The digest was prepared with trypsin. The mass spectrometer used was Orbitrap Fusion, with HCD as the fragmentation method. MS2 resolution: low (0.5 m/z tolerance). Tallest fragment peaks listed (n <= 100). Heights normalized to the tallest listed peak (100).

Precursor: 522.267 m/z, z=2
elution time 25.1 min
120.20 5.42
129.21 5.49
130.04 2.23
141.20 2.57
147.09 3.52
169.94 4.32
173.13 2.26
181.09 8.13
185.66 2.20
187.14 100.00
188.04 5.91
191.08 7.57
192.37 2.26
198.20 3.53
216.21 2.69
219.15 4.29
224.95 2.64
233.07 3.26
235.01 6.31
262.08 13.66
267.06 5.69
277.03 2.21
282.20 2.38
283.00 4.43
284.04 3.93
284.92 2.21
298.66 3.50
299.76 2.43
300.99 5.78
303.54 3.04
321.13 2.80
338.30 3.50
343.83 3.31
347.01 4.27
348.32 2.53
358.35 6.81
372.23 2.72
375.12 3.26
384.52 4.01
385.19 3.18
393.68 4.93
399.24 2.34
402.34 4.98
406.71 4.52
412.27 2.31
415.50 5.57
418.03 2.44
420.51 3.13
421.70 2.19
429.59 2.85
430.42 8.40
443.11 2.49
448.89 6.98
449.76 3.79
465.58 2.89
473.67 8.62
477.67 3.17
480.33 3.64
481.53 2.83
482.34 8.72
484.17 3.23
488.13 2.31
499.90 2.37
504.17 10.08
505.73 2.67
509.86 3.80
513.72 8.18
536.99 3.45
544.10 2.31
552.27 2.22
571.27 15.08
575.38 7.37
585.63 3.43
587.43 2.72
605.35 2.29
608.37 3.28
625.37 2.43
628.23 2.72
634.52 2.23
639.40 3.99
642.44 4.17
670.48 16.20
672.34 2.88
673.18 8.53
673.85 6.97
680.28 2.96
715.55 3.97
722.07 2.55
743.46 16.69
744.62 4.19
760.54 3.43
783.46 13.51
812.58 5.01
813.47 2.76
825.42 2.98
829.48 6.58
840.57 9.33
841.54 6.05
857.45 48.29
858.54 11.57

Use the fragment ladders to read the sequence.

Precursor m/z = 522.267, charge = 2+, neutral mass = 1042.519 Da.

Here is the y series, read from the C-terminus and starting from water plus a proton (19.018):
y2 187.14: +168.12 = possibly A + P (order not shown)
y4 372.23: +185.09 = possibly A + N, or G + K/Q (order not shown)
y ion 825.42: +453.19 = an unresolved gap
Subtracting the last y ion from MH+: 218.11 = possibly A + F, or A + M(+15.99), or M + S (order not shown)

b series, read from the N-terminus, beginning at a proton (1.007):
b2 219.15: +218.14 = possibly A + F, or A + M(+15.99), or M + S (order not shown)
b3 348.32: +129.17 = E
b4 504.17: +155.85 = R
b5 575.38: +71.21 = A
b6 672.34: +96.96 = P
b7 743.46: +71.12 = A
b8 857.45: +113.99 = N
End of the b ladder to MH+ - H2O: 168.07 = possibly A + P (order not shown)

These steps get as far as [218.14]ERAPAN[168.12], leaving the gaps open.

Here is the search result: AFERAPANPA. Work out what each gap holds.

- AF: calculated 218.106, observed 218.14
- PA: calculated 168.090, observed 168.12
Calculated mass 1042.520 Da; observed 1042.519 Da.

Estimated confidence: 99%
Peak identities:
187.14	y2+
857.45	b8+
743.46	b7+
858.54	b8+ iso1
504.17	b4+
840.57	b8-NH3+
575.38	b5+
841.54	b8-NH3+ iso1
120.20	imm F
219.15	b2+
744.62	b7+ iso1
825.42	y8+
672.34	b6+
372.23	y4+
348.32	b3+